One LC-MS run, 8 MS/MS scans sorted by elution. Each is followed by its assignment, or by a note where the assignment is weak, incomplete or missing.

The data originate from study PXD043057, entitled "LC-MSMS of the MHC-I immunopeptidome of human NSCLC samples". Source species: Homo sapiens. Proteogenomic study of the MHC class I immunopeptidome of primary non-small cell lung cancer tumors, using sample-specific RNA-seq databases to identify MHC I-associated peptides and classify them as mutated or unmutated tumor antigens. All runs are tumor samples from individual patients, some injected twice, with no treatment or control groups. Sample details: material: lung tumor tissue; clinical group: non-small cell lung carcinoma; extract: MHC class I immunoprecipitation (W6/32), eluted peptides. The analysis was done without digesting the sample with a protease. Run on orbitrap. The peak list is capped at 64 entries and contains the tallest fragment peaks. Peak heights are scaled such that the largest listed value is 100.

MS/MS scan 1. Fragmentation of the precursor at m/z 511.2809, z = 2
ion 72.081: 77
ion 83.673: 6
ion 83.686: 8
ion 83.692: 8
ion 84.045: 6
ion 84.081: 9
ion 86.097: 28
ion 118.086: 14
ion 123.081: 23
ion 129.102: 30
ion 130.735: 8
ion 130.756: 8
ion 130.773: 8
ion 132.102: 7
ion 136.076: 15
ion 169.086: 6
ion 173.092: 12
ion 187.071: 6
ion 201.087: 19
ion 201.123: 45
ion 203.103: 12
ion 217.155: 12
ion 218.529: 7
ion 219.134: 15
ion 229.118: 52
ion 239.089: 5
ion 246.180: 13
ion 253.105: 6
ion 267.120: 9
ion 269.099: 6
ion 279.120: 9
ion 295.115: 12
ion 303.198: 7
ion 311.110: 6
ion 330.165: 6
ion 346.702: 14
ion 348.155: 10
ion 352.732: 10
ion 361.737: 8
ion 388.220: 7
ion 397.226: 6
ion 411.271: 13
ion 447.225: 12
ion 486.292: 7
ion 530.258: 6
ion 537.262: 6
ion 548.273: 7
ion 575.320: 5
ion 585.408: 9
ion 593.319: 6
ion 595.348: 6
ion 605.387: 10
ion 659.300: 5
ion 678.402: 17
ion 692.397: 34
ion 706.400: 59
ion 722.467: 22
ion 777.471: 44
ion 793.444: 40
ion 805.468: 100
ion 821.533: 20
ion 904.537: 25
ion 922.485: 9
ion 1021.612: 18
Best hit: VETPSYVKV
Assignment confidence: 0.99
Calculated mass: 1020.5492 Da; Precursor mass error: -1.9 ppm; Observed mass: 1020.547 Da
What each peak is:
ion 72.081: 77 [imm. V]
ion 83.673: 6 [?]
ion 83.686: 8 [?]
ion 83.692: 8 [?]
ion 84.045: 6 [imm. E-H2O]
ion 84.081: 9 [imm. K-NH3]
ion 86.097: 28 [?]
ion 118.086: 14 [y1+]
ion 123.081: 23 [?]
ion 129.102: 30 [?]
ion 130.735: 8 [?]
ion 130.756: 8 [?]
ion 130.773: 8 [?]
ion 132.102: 7 [?]
ion 136.076: 15 [imm. Y]
ion 169.086: 6 [?]
ion 173.092: 12 [?]
ion 187.071: 6 [?]
ion 201.087: 19 [?]
ion 201.123: 45 [a2+]
ion 203.103: 12 [?]
ion 217.155: 12 [?]
ion 218.529: 7 [?]
ion 219.134: 15 [?]
ion 229.118: 52 [b2+]
ion 239.089: 5 [?]
ion 246.180: 13 [y2+]
ion 253.105: 6 [?]
ion 267.120: 9 [?]
ion 269.099: 6 [?]
ion 279.120: 9 [?]
ion 295.115: 12 [?]
ion 303.198: 7 [?]
ion 311.110: 6 [?]
ion 330.165: 6 [b3+]
ion 346.702: 14 [y6++]
ion 348.155: 10 [internal PSY]
ion 352.732: 10 [?]
ion 361.737: 8 [?]
ion 388.220: 7 [y7-H2O++]
ion 397.226: 6 [y7++]
ion 411.271: 13 [?]
ion 447.225: 12 [internal PSYV]
ion 486.292: 7 [?]
ion 530.258: 6 [?]
ion 537.262: 6 [?]
ion 548.273: 7 [?]
ion 575.320: 5 [internal PSYVK]
ion 585.408: 9 [?]
ion 593.319: 6 [?]
ion 595.348: 6 [y5+]
ion 605.387: 10 [?]
ion 659.300: 5 [b6-H2O+]
ion 678.402: 17 [?]
ion 692.397: 34 [y6+]
ion 706.400: 59 [?]
ion 722.467: 22 [?]
ion 777.471: 44 [?]
ion 793.444: 40 [y7+]
ion 805.468: 100 [?]
ion 821.533: 20 [?]
ion 904.537: 25 [?]
ion 922.485: 9 [y8+]
ion 1021.612: 18 [?]
Looks chimeric with: AEVHRLVVV [z=2] - 201.09 b2+, 217.16 y2+, 585.41 y5+, 593.32 b5+, 706.40 b6+, 722.47 y6+, 805.47 b7+, 821.53 y7+, 904.54 b8+

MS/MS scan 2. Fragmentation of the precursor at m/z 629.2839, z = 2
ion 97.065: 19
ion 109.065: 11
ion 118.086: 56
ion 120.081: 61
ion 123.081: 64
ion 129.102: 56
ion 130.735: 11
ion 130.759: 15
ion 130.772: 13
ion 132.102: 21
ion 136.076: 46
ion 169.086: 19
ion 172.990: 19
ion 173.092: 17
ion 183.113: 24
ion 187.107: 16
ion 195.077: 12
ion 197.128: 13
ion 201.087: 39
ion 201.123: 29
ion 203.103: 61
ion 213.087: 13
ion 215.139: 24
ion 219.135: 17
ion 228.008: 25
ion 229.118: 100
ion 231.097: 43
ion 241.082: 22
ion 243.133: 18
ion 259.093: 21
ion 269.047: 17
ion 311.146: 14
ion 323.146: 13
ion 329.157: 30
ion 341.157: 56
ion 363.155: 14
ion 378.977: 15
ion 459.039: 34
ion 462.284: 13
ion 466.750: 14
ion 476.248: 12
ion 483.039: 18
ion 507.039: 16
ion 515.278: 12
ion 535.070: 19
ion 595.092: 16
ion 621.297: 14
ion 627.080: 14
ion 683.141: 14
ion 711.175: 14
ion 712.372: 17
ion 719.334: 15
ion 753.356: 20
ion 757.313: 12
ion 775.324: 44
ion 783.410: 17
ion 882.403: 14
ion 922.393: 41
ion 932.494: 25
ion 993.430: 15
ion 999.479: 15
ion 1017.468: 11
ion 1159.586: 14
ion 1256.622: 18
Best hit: EEYNKEFAEV
Assignment confidence: 0.60
Observed mass: 1256.553 Da
What each peak is:
ion 97.065: 19 [?]
ion 109.065: 11 [?]
ion 118.086: 56 [y1+]
ion 120.081: 61 [imm. F]
ion 123.081: 64 [?]
ion 129.102: 56 [?]
ion 130.735: 11 [?]
ion 130.759: 15 [?]
ion 130.772: 13 [?]
ion 132.102: 21 [?]
ion 136.076: 46 [imm. Y]
ion 169.086: 19 [?]
ion 172.990: 19 [?]
ion 173.092: 17 [?]
ion 183.113: 24 [?]
ion 187.107: 16 [?]
ion 195.077: 12 [?]
ion 197.128: 13 [?]
ion 201.087: 39 [?]
ion 201.123: 29 [?]
ion 203.103: 61 [?]
ion 213.087: 13 [?]
ion 215.139: 24 [?]
ion 219.135: 17 [?]
ion 228.008: 25 [?]
ion 229.118: 100 [y2-H2O+]
ion 231.097: 43 [a2+]
ion 241.082: 22 [b2-H2O+]
ion 243.133: 18 [?]
ion 259.093: 21 [b2+]
ion 269.047: 17 [?]
ion 311.146: 14 [?]
ion 323.146: 13 [?]
ion 329.157: 30 [?]
ion 341.157: 56 [?]
ion 363.155: 14 [?]
ion 378.977: 15 [?]
ion 459.039: 34 [?]
ion 462.284: 13 [?]
ion 466.750: 14 [?]
ion 476.248: 12 [internal KEFA]
ion 483.039: 18 [?]
ion 507.039: 16 [?]
ion 515.278: 12 [?]
ion 535.070: 19 [?]
ion 595.092: 16 [?]
ion 621.297: 14 [?]
ion 627.080: 14 [?]
ion 683.141: 14 [?]
ion 711.175: 14 [?]
ion 712.372: 17 [?]
ion 719.334: 15 [?]
ion 753.356: 20 [?]
ion 757.313: 12 [?]
ion 775.324: 44 [b6-H2O+]
ion 783.410: 17 [?]
ion 882.403: 14 [?]
ion 922.393: 41 [b7-H2O+]
ion 932.494: 25 [?]
ion 993.430: 15 [b8-H2O+]
ion 999.479: 15 [y8+]
ion 1017.468: 11 [?]
ion 1159.586: 14 [?]
ion 1256.622: 18 [?]

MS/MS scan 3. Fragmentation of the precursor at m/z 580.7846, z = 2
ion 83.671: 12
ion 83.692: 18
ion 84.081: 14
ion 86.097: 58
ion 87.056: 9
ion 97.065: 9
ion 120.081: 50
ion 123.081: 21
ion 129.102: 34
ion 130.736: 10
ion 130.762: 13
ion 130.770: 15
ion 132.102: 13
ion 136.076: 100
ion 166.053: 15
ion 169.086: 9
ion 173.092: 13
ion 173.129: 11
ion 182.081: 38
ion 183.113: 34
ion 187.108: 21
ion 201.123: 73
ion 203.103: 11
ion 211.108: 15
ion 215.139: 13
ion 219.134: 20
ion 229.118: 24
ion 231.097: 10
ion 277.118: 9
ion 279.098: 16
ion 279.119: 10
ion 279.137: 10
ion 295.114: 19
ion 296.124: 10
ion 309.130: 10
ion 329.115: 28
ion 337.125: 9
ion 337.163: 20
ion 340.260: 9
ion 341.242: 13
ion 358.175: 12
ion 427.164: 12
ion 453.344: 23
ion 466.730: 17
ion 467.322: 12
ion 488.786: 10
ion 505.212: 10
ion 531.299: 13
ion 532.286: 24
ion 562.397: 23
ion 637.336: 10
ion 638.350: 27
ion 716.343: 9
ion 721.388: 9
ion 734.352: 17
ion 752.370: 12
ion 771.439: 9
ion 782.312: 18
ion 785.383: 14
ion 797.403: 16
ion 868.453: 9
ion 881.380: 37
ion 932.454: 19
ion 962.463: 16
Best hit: EVFM[+15.9949]KTLNY
Assignment confidence: 0.99
Calculated mass: 1159.5583 Da; Precursor mass error: -3.2 ppm; Observed mass: 1159.555 Da
What each peak is:
ion 83.671: 12 [?]
ion 83.692: 18 [?]
ion 84.081: 14 [imm. K-NH3]
ion 86.097: 58 [imm. L/I]
ion 87.056: 9 [imm. N]
ion 97.065: 9 [?]
ion 120.081: 50 [imm. F]
ion 123.081: 21 [?]
ion 129.102: 34 [?]
ion 130.736: 10 [?]
ion 130.762: 13 [?]
ion 130.770: 15 [?]
ion 132.102: 13 [?]
ion 136.076: 100 [imm. Y]
ion 166.053: 15 [?]
ion 169.086: 9 [?]
ion 173.092: 13 [?]
ion 173.129: 11 [?]
ion 182.081: 38 [y1+]
ion 183.113: 34 [?]
ion 187.108: 21 [?]
ion 201.123: 73 [a2+]
ion 203.103: 11 [?]
ion 211.108: 15 [b2-H2O+]
ion 215.139: 13 [internal TL]
ion 219.134: 20 [?]
ion 229.118: 24 [b2+]
ion 231.097: 10 [?]
ion 277.118: 9 [?]
ion 279.098: 16 [y2-NH3+]
ion 279.119: 10 [?]
ion 279.137: 10 [?]
ion 295.114: 19 [?]
ion 296.124: 10 [y2+]
ion 309.130: 10 [?]
ion 329.115: 28 [?]
ion 337.125: 9 [?]
ion 337.163: 20 [?]
ion 340.260: 9 [?]
ion 341.242: 13 [?]
ion 358.175: 12 [b3-H2O+]
ion 427.164: 12 [?]
ion 453.344: 23 [?]
ion 466.730: 17 [y7++]
ion 467.322: 12 [?]
ion 488.786: 10 [?]
ion 505.212: 10 [b4-H2O+]
ion 531.299: 13 [?]
ion 532.286: 24 [?]
ion 562.397: 23 [?]
ion 637.336: 10 [?]
ion 638.350: 27 [y5+]
ion 716.343: 9 [?]
ion 721.388: 9 [y6-CH4SO+]
ion 734.352: 17 [b6-H2O+]
ion 752.370: 12 [b6+]
ion 771.439: 9 [?]
ion 782.312: 18 [?]
ion 785.383: 14 [y6+]
ion 797.403: 16 [?]
ion 868.453: 9 [y7-CH4SO+]
ion 881.380: 37 [?]
ion 932.454: 19 [y7+]
ion 962.463: 16 [b8-NH3+]

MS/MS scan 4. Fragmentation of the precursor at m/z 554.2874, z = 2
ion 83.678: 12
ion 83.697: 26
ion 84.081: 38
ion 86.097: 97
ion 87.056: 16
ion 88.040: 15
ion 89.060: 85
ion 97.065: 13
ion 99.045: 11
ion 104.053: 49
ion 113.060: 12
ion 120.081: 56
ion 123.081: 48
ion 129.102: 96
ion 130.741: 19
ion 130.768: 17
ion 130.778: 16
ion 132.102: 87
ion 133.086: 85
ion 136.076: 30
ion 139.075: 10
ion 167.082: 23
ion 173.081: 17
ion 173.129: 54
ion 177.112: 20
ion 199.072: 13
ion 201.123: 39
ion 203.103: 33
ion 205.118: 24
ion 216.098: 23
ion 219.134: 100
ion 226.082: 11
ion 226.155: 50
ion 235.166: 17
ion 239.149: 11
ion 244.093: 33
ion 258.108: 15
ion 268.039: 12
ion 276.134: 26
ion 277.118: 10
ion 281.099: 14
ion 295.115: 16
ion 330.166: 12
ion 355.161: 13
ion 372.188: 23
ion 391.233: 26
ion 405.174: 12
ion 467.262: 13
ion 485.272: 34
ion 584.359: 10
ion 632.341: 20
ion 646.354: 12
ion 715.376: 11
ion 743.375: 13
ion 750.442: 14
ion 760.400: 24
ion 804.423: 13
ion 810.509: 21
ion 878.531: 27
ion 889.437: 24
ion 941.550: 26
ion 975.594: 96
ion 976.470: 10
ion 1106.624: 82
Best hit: NEKIFQESI
Assignment confidence: 0.99
Calculated mass: 1106.5608 Da; Precursor mass error: -0.5 ppm; Observed mass: 1106.560 Da
What each peak is:
ion 83.678: 12 [?]
ion 83.697: 26 [?]
ion 84.081: 38 [imm. K-NH3]
ion 86.097: 97 [imm. L/I]
ion 87.056: 16 [a1+]
ion 88.040: 15 [?]
ion 89.060: 85 [?]
ion 97.065: 13 [?]
ion 99.045: 11 [?]
ion 104.053: 49 [?]
ion 113.060: 12 [?]
ion 120.081: 56 [imm. F]
ion 123.081: 48 [?]
ion 129.102: 96 [?]
ion 130.741: 19 [?]
ion 130.768: 17 [?]
ion 130.778: 16 [?]
ion 132.102: 87 [y1+]
ion 133.086: 85 [?]
ion 136.076: 30 [?]
ion 139.075: 10 [?]
ion 167.082: 23 [?]
ion 173.081: 17 [?]
ion 173.129: 54 [?]
ion 177.112: 20 [?]
ion 199.072: 13 [?]
ion 201.123: 39 [y2-H2O+]
ion 203.103: 33 [?]
ion 205.118: 24 [?]
ion 216.098: 23 [a2+]
ion 219.134: 100 [y2+]
ion 226.082: 11 [b2-H2O+]
ion 226.155: 50 [?]
ion 235.166: 17 [?]
ion 239.149: 11 [?]
ion 244.093: 33 [b2+]
ion 258.108: 15 [?]
ion 268.039: 12 [?]
ion 276.134: 26 [?]
ion 277.118: 10 [?]
ion 281.099: 14 [?]
ion 295.115: 16 [?]
ion 330.166: 12 [y3-H2O+]
ion 355.161: 13 [b3-NH3+]
ion 372.188: 23 [b3+]
ion 391.233: 26 [?]
ion 405.174: 12 [internal FQE]
ion 467.262: 13 [b4-H2O+]
ion 485.272: 34 [b4+]
ion 584.359: 10 [?]
ion 632.341: 20 [b5+]
ion 646.354: 12 [?]
ion 715.376: 11 [?]
ion 743.375: 13 [b6-NH3+]
ion 750.442: 14 [?]
ion 760.400: 24 [b6+]
ion 804.423: 13 [?]
ion 810.509: 21 [?]
ion 878.531: 27 [?]
ion 889.437: 24 [b7+]
ion 941.550: 26 [?]
ion 975.594: 96 [?]
ion 976.470: 10 [b8+]
ion 1106.624: 82 [?]

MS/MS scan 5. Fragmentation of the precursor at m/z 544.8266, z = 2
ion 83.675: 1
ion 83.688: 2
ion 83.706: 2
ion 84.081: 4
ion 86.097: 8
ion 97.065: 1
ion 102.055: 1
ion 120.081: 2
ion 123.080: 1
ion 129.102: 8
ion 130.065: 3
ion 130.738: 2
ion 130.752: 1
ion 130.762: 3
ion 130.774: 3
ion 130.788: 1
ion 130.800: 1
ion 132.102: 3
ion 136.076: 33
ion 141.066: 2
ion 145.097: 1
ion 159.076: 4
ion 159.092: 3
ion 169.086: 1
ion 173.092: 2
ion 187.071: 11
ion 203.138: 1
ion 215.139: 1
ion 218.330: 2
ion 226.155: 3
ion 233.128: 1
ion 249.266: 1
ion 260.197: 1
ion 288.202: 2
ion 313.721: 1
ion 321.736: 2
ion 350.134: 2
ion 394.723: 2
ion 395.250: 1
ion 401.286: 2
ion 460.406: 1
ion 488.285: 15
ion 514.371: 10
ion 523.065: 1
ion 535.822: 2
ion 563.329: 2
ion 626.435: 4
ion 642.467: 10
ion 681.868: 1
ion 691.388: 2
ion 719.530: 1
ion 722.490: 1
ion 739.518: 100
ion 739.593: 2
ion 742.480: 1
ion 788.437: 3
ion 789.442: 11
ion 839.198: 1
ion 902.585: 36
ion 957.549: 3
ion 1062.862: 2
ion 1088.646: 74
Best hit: GEYPKLLRL
Assignment confidence: 0.99
Calculated mass: 1087.6390 Da; Precursor mass error: -0.3 ppm; Observed mass: 1087.639 Da
What each peak is:
ion 83.675: 1 [?]
ion 83.688: 2 [?]
ion 83.706: 2 [?]
ion 84.081: 4 [imm. K-NH3]
ion 86.097: 8 [imm. L/I]
ion 97.065: 1 [?]
ion 102.055: 1 [imm. E]
ion 120.081: 2 [?]
ion 123.080: 1 [?]
ion 129.102: 8 [?]
ion 130.065: 3 [?]
ion 130.738: 2 [?]
ion 130.752: 1 [?]
ion 130.762: 3 [?]
ion 130.774: 3 [?]
ion 130.788: 1 [?]
ion 130.800: 1 [?]
ion 132.102: 3 [y1+]
ion 136.076: 33 [imm. Y]
ion 141.066: 2 [?]
ion 145.097: 1 [?]
ion 159.076: 4 [a2+]
ion 159.092: 3 [?]
ion 169.086: 1 [?]
ion 173.092: 2 [?]
ion 187.071: 11 [b2+]
ion 203.138: 1 [?]
ion 215.139: 1 [?]
ion 218.330: 2 [?]
ion 226.155: 3 [internal PK]
ion 233.128: 1 [?]
ion 249.266: 1 [?]
ion 260.197: 1 [?]
ion 288.202: 2 [y2+]
ion 313.721: 1 [?]
ion 321.736: 2 [y5++]
ion 350.134: 2 [b3+]
ion 394.723: 2 [?]
ion 395.250: 1 [?]
ion 401.286: 2 [y3+]
ion 460.406: 1 [?]
ion 488.285: 15 [?]
ion 514.371: 10 [y4+]
ion 523.065: 1 [?]
ion 535.822: 2 [prec-H2O++]
ion 563.329: 2 [?]
ion 626.435: 4 [?]
ion 642.467: 10 [y5+]
ion 681.868: 1 [?]
ion 691.388: 2 [?]
ion 719.530: 1 [?]
ion 722.490: 1 [y6-NH3+]
ion 739.518: 100 [y6+]
ion 739.593: 2 [?]
ion 742.480: 1 [?]
ion 788.437: 3 [?]
ion 789.442: 11 [?]
ion 839.198: 1 [?]
ion 902.585: 36 [y7+]
ion 957.549: 3 [b8+]
ion 1062.862: 2 [?]
ion 1088.646: 74 [prec+]

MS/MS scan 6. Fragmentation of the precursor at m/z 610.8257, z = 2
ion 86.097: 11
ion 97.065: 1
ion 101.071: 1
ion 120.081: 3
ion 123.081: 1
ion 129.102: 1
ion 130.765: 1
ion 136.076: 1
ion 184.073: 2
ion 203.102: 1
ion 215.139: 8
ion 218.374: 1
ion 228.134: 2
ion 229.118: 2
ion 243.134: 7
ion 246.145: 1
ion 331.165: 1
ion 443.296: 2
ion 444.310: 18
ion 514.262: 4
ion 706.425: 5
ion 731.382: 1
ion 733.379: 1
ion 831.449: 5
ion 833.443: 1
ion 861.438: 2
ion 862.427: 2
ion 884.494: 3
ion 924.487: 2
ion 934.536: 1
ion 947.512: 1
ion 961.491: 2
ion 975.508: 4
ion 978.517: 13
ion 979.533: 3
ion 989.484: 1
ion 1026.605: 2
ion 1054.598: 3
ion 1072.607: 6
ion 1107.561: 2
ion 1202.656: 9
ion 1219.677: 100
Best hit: IEFGQRMLQV
Assignment confidence: 0.99
Calculated mass: 1219.6383 Da; Precursor mass error: -1.2 ppm; Observed mass: 1219.637 Da
What each peak is:
ion 86.097: 11 [imm. L/I]
ion 97.065: 1 [?]
ion 101.071: 1 [imm. Q]
ion 120.081: 3 [imm. F]
ion 123.081: 1 [?]
ion 129.102: 1 [?]
ion 130.765: 1 [?]
ion 136.076: 1 [?]
ion 184.073: 2 [?]
ion 203.102: 1 [?]
ion 215.139: 8 [a2+]
ion 218.374: 1 [?]
ion 228.134: 2 [y2-H2O+]
ion 229.118: 2 [y2-NH3+]
ion 243.134: 7 [b2+]
ion 246.145: 1 [y2+]
ion 331.165: 1 [?]
ion 443.296: 2 [?]
ion 444.310: 18 [?]
ion 514.262: 4 [?]
ion 706.425: 5 [?]
ion 731.382: 1 [b6+]
ion 733.379: 1 [?]
ion 831.449: 5 [y7+]
ion 833.443: 1 [?]
ion 861.438: 2 [?]
ion 862.427: 2 [b7+]
ion 884.494: 3 [?]
ion 924.487: 2 [?]
ion 934.536: 1 [?]
ion 947.512: 1 [a8+]
ion 961.491: 2 [y8-NH3+]
ion 975.508: 4 [b8+]
ion 978.517: 13 [y8+]
ion 979.533: 3 [?]
ion 989.484: 1 [?]
ion 1026.605: 2 [?]
ion 1054.598: 3 [?]
ion 1072.607: 6 [?]
ion 1107.561: 2 [y9+]
ion 1202.656: 9 [?]
ion 1219.677: 100 [?]

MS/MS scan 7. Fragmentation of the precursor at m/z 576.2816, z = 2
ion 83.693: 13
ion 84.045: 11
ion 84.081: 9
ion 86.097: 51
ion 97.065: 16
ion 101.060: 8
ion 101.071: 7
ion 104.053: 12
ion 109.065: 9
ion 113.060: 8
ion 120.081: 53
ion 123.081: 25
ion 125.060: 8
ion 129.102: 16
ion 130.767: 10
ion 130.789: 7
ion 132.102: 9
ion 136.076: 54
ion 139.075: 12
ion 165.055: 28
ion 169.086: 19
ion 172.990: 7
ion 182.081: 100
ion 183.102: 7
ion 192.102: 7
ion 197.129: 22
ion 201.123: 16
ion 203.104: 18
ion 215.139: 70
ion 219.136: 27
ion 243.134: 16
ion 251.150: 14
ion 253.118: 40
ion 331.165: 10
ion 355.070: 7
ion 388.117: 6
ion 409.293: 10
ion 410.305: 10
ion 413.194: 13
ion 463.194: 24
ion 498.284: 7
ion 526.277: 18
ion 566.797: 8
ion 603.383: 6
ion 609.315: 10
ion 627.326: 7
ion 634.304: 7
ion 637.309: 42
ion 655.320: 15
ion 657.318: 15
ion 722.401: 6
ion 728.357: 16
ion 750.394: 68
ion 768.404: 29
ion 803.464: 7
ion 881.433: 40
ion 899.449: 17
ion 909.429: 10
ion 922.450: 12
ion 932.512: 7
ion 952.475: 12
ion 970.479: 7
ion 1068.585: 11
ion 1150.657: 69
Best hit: EIFQHLMAY
Assignment confidence: 0.99
Calculated mass: 1150.5481 Da; Precursor mass error: +0.5 ppm; Observed mass: 1150.549 Da
What each peak is:
ion 83.693: 13 [?]
ion 84.045: 11 [imm. E-H2O]
ion 84.081: 9 [?]
ion 86.097: 51 [imm. L/I]
ion 97.065: 16 [?]
ion 101.060: 8 [?]
ion 101.071: 7 [imm. Q]
ion 104.053: 12 [imm. M]
ion 109.065: 9 [?]
ion 113.060: 8 [?]
ion 120.081: 53 [imm. F]
ion 123.081: 25 [?]
ion 125.060: 8 [?]
ion 129.102: 16 [?]
ion 130.767: 10 [?]
ion 130.789: 7 [?]
ion 132.102: 9 [?]
ion 136.076: 54 [imm. Y]
ion 139.075: 12 [?]
ion 165.055: 28 [?]
ion 169.086: 19 [?]
ion 172.990: 7 [?]
ion 182.081: 100 [y1+]
ion 183.102: 7 [?]
ion 192.102: 7 [?]
ion 197.129: 22 [?]
ion 201.123: 16 [?]
ion 203.104: 18 [?]
ion 215.139: 70 [a2+]
ion 219.136: 27 [?]
ion 243.134: 16 [b2+]
ion 251.150: 14 [internal HL]
ion 253.118: 40 [y2+]
ion 331.165: 10 [?]
ion 355.070: 7 [?]
ion 388.117: 6 [?]
ion 409.293: 10 [?]
ion 410.305: 10 [?]
ion 413.194: 13 [internal FQH]
ion 463.194: 24 [?]
ion 498.284: 7 [?]
ion 526.277: 18 [internal IFQH]
ion 566.797: 8 [?]
ion 603.383: 6 [?]
ion 609.315: 10 [?]
ion 627.326: 7 [a5+]
ion 634.304: 7 [y5+]
ion 637.309: 42 [b5-H2O+]
ion 655.320: 15 [b5+]
ion 657.318: 15 [?]
ion 722.401: 6 [?]
ion 728.357: 16 [?]
ion 750.394: 68 [b6-H2O+]
ion 768.404: 29 [b6+]
ion 803.464: 7 [?]
ion 881.433: 40 [b7-H2O+]
ion 899.449: 17 [b7+]
ion 909.429: 10 [y7+]
ion 922.450: 12 [?]
ion 932.512: 7 [?]
ion 952.475: 12 [b8-H2O+]
ion 970.479: 7 [b8+]
ion 1068.585: 11 [?]
ion 1150.657: 69 [?]

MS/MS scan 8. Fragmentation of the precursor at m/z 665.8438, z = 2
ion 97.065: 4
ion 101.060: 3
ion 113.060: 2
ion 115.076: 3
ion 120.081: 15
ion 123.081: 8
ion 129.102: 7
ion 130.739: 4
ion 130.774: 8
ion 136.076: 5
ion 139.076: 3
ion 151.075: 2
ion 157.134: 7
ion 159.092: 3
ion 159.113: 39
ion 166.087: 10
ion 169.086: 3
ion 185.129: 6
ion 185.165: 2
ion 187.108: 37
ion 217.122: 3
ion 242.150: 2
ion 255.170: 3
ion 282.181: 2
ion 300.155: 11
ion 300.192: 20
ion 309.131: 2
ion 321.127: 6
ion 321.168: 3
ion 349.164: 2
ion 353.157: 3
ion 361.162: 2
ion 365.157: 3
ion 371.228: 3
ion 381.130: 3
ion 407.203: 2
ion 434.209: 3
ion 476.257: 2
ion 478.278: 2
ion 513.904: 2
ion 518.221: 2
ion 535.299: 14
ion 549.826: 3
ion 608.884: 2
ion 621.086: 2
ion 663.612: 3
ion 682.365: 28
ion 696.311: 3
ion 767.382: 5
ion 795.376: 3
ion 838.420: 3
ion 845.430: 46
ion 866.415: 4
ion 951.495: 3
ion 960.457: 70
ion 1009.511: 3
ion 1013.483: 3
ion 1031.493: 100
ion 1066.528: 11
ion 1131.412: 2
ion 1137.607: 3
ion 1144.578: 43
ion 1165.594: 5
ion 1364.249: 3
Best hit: SVIADYFGRGVF
Assignment confidence: 0.99
Calculated mass: 1329.6717 Da; Precursor mass error: +1.0 ppm; Observed mass: 1329.673 Da
What each peak is:
ion 97.065: 4 [?]
ion 101.060: 3 [?]
ion 113.060: 2 [?]
ion 115.076: 3 [?]
ion 120.081: 15 [imm. F]
ion 123.081: 8 [?]
ion 129.102: 7 [?]
ion 130.739: 4 [?]
ion 130.774: 8 [?]
ion 136.076: 5 [imm. Y]
ion 139.076: 3 [?]
ion 151.075: 2 [?]
ion 157.134: 7 [internal IA-CO]
ion 159.092: 3 [?]
ion 159.113: 39 [a2+]
ion 166.087: 10 [y1+]
ion 169.086: 3 [?]
ion 185.129: 6 [internal IA]
ion 185.165: 2 [?]
ion 187.108: 37 [b2+]
ion 217.122: 3 [?]
ion 242.150: 2 [?]
ion 255.170: 3 [?]
ion 282.181: 2 [b3-H2O+]
ion 300.155: 11 [internal IAD]
ion 300.192: 20 [b3+]
ion 309.131: 2 [?]
ion 321.127: 6 [?]
ion 321.168: 3 [?]
ion 349.164: 2 [?]
ion 353.157: 3 [?]
ion 361.162: 2 [?]
ion 365.157: 3 [?]
ion 371.228: 3 [b4+]
ion 381.130: 3 [?]
ion 407.203: 2 [?]
ion 434.209: 3 [?]
ion 476.257: 2 [?]
ion 478.278: 2 [y4+]
ion 513.904: 2 [?]
ion 518.221: 2 [?]
ion 535.299: 14 [y5+]
ion 549.826: 3 [?]
ion 608.884: 2 [?]
ion 621.086: 2 [?]
ion 663.612: 3 [?]
ion 682.365: 28 [y6+]
ion 696.311: 3 [?]
ion 767.382: 5 [?]
ion 795.376: 3 [?]
ion 838.420: 3 [?]
ion 845.430: 46 [y7+]
ion 866.415: 4 [?]
ion 951.495: 3 [?]
ion 960.457: 70 [y8+]
ion 1009.511: 3 [b9+]
ion 1013.483: 3 [y9-H2O+]
ion 1031.493: 100 [y9+]
ion 1066.528: 11 [b10+]
ion 1131.412: 2 [?]
ion 1137.607: 3 [a11+]
ion 1144.578: 43 [y10+]
ion 1165.594: 5 [b11+]
ion 1364.249: 3 [?]